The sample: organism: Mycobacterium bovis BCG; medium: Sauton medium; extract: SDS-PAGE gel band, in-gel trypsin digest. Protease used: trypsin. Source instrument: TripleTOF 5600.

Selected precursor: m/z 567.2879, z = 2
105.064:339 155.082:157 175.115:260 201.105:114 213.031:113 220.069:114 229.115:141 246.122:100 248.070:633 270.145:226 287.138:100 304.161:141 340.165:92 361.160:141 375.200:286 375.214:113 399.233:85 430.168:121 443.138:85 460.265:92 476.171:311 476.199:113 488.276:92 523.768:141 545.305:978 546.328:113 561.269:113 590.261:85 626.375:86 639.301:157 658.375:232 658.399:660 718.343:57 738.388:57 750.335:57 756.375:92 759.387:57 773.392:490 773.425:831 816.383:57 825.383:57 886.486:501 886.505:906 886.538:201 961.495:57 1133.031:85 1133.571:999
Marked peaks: 175.12 y1 | 304.16 y2 | 375.20 y3 | 488.28 y4 | 545.31 y5 | 658.40 y6 | 773.43 y7 | 886.51 y8 | 523.77 y9++ | 248.07 b2 | 361.16 b3 | 476.17 b4 | 759.39 b7 | 287.14 y2-NH3 | 756.38 y7-NH3 | 220.07 a2 | 1133.57 p | 229.12 int. LD
Candidates:
#1 SC[+57.0215]LDIGLAER [90%]
Modifications: carbamidomethylation on C2
Precursor error: +5.8 ppm
Matched intensity: 62%
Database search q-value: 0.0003
Order not shown by the fragments: none